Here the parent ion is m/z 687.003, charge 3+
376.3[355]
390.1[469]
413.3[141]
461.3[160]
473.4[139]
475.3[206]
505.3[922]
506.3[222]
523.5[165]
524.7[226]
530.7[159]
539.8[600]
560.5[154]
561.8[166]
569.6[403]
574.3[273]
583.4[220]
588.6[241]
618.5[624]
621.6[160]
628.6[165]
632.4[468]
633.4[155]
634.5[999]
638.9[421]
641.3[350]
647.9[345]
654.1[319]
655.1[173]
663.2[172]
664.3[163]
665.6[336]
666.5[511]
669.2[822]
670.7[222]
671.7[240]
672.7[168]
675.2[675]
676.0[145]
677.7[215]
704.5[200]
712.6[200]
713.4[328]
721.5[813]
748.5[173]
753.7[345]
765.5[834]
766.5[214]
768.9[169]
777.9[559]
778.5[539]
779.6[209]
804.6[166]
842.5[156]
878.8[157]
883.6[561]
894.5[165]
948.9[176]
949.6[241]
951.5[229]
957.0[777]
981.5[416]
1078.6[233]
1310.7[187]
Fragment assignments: y3 +SQR = 390.1 | y4 +D = 505.3 | y5 +I = 618.5 | y6 +F = 765.5 | y7 +E = 894.5 | y8 +S = 981.5 | y11^2 +PW[+31.9898]E = 713.4 | b3 +[+229.1629]-YIQ = 634.5 | b5 +PW[+31.9898] = 949.6 | b6 +E = 1078.6 | b7^2 +S = 583.4 | b8^2 +E = 647.9 | b9^2 +F = 721.5 | y10-18 = 1310.7 | y11-18^2 = 704.5 | b7-18^2 = 574.3 | b8-18^2 = 638.9 | b9-18^2 = 712.6 | y6+i = 766.5
Putative peptide: [+229.1629]-YIQPW[+31.9898]ESEFIDSQR
Match probability: 90%
Competing matches: none
Modified residues: a TMT 6/10/11-plex tag on the N-terminus and dioxidation on W5
Calculated mass: 2057.9897 Da
Explained intensity: 38%
Backbone bonds with an ion: 8 of 13
Protein match: Pre-mRNA-processing-splicing factor 8 (PRPF8, Q6P2Q9)
Organism: Homo sapiens
Measured neutral mass: 2057.987 Da
Order taken from the database: Y1-Q3, P4-W5, S12-R14

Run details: The sample derives from Homo sapiens. Recorded for this sample: run type: fraction series; strain: Jurkat; material: cells; health: T-cell acute lymphoblastic leukemia cell line; time: 4 hours; tmt channels: vehicle (DMSO) x3, ALV1 1 µM, ALV2 1 µM; fraction: 16. Digestion enzyme: trypsin. MS2 spectra: CID, acquired on Orbitrap Fusion Lumos. Fragments were measured at unit resolution, so match them within 0.5 m/z.